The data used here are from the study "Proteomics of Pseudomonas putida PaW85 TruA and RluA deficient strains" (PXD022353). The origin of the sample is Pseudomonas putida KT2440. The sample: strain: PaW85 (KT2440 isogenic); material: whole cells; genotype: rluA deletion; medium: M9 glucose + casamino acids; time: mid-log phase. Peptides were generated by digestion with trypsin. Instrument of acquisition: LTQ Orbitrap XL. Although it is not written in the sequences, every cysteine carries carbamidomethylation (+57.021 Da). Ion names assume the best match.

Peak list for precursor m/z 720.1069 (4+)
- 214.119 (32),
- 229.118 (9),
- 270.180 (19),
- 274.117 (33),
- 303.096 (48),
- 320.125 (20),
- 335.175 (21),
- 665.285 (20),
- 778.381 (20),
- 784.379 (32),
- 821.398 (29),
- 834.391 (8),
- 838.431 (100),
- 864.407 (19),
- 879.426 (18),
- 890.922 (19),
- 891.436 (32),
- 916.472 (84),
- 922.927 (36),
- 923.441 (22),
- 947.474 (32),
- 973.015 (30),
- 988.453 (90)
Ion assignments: y22(3+) 784.379, y18(2+) 947.474, y3 335.175, y7 665.285, y8 778.381, y17(2+) 890.922, b3 270.180, y9 879.426, y16(2+) 834.391
Sequences that fit:
- GLVEQGDWVILTKGDSYHTIGGTN[Deamidated]GMK, probability 85%
PTMs: deamidation on N24 | Elemental formula: C126H197N33O42S | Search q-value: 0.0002 | From protein: Pyruvate kinase (pykA, Q88N54) | Position in protein: 448-474 | Species: Pseudomonas putida | Measured neutral mass: 2876.398 Da | Order taken from the database: G1-V3, E4-Q5, G6-V9, T12-H18, G21-N24, G25-K27